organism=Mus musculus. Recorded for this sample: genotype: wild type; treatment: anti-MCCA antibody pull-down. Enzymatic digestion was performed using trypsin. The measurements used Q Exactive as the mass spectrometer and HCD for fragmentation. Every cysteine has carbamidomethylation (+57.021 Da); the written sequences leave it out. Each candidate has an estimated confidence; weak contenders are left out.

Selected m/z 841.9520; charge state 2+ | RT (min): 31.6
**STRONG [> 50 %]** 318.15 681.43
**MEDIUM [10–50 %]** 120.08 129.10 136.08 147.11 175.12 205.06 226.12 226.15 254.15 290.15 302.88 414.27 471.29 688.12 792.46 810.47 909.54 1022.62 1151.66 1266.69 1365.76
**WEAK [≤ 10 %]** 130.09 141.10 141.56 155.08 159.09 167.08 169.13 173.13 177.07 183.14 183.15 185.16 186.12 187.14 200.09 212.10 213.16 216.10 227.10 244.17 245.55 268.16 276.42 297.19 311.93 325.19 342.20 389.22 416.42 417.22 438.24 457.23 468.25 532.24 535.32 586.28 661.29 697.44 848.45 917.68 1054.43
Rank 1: M(+15.99)GLVDQ(+0.98)LVEPLGPGIK [99%]
Elemental formula: C75H127N17O24S
Theoretical neutral mass: 1681.8961 Da
Precursor mass error: -3.9 ppm
Share of listed intensity explained: 71%
Bond coverage: 11 of 15
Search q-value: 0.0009
Peak assignments:
m/z 129.10: y1-H2O
m/z 130.09: y1-NH3
m/z 147.11: y1
m/z 155.08: internal GP
m/z 177.07: a2
m/z 185.16: internal LV-CO
m/z 205.06: b2
m/z 212.10: internal GPG
m/z 213.16: internal LV
m/z 227.10: internal EP
m/z 254.15: b3-CH4SO
m/z 268.16: internal PLG
m/z 290.15: a3
m/z 318.15: b3
m/z 325.19: internal LGPG
m/z 342.20: internal Q(+0.98)LV
m/z 389.22: a4
m/z 414.27: y4
m/z 417.22: b4
m/z 457.23: internal LVDQ(+0.98)
m/z 471.29: y5
m/z 532.24: b5
m/z 535.32: internal PLGPGI
m/z 681.43: y7
m/z 792.46: y8-H2O
m/z 810.47: y8
m/z 909.54: y9
m/z 1022.62: y10
m/z 1151.66: y11
m/z 1266.69: y12
m/z 1365.76: y13